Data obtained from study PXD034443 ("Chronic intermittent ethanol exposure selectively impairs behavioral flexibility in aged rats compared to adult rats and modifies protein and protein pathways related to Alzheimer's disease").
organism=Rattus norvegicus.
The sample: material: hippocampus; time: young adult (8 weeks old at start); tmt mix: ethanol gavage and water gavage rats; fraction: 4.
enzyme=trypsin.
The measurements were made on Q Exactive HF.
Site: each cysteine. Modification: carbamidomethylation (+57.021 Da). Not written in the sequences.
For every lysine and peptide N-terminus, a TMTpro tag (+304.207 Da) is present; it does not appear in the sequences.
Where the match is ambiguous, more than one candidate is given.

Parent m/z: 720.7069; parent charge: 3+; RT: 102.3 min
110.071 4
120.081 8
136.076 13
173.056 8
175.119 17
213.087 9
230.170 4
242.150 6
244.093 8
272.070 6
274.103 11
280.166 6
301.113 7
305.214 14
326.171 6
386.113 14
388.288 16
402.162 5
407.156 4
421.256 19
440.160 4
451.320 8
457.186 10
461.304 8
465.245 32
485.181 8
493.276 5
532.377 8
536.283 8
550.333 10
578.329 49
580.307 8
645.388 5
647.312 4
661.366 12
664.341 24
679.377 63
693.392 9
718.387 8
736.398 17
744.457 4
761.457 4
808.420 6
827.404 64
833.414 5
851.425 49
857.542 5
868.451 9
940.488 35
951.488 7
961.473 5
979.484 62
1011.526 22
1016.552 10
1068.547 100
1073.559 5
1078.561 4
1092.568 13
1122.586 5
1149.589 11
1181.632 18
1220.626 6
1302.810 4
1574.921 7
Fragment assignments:
* 175.119 = y1
* 421.256 = y3
* 536.283 = y4
* 664.341 = y5
* 827.404 = y6
* 940.488 = y7
* 1011.526 = y8
* 1068.547 = y9
* 1181.632 = y10
* 465.245 = b1
* 578.329 = b2
* 679.377 = b3
* 736.398 = b4
* 851.425 = b5
* 979.484 = b6
* 1092.568 = b7
* 1149.589 = b8
* 1220.626 = b9
* 647.312 = y5-17
* 661.366 = b3-18
* 718.387 = b4-18
* 833.414 = b5-18
* 961.473 = b6-18
* 550.333 = a2
* 951.488 = a6
* 173.056 = internal GD
* 242.150 = internal QL
* 244.093 = internal DQ
* 274.103 = internal TGD
* 301.113 = internal GDQ
* 402.162 = internal TGDQ
* 407.156 = internal YQD
* 120.081 = imm(F)
* 136.076 = imm(Y)
* 305.214 = whole tag
Peptide candidates:
#1 CITGDQLGALYQDFVR (almost certain)
Elemental formula: C89[13C]7H151N23[15N]2O29S; Share of listed intensity explained: 79%; Bond coverage: 14 of 15; Organism: Rattus norvegicus; Order taken from the database: F14-V15